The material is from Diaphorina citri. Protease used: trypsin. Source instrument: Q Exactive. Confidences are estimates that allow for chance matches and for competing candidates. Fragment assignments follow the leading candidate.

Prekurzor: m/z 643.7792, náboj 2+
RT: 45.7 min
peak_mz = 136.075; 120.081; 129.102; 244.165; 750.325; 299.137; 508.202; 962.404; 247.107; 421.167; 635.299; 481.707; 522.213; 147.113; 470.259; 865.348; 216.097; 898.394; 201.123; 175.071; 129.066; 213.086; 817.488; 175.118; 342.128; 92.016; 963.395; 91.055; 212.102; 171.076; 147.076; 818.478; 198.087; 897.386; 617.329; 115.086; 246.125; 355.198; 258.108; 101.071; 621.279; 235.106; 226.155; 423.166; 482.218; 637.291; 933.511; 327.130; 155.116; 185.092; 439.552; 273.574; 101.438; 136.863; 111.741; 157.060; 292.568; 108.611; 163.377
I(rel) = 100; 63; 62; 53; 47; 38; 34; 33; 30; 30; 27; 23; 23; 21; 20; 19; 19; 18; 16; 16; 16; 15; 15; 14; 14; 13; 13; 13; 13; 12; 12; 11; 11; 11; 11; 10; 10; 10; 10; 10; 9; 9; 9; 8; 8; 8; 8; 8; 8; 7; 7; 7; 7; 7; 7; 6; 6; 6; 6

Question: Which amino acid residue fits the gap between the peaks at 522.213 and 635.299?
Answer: Gap of 113.086 observed, consistent with residue mass 113.084 for leucine or isoleucine (L/I).

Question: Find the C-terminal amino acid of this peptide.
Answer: That is arginine (R).

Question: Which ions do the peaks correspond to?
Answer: 175.118 (y1 +R) | 421.167 (y3 +PC(+45.99)) | 522.213 (y4 +T) | 635.299 (y5 +L) | 750.325 (y6 +D) | 897.386 (y7 +F) | 175.071 (b2 +SS) | 157.060 (b2-H2O) | 258.108 (b3-H2O) | 147.076 (a2) | 120.081 (immonium F)

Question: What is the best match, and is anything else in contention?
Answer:
1) SSTNFDLTPC(+45.99)R, 99%

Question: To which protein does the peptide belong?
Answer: NADH dehydrogenase [ubiquinone] 1 alpha subcomplex subunit 8 (LOC103511411, Q0PXY8), residues 94 to 104.

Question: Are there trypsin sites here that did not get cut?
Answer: The peptide contains none.

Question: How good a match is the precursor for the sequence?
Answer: The calculated m/z equals 643.7788; accordingly, the error equals +0.6 ppm.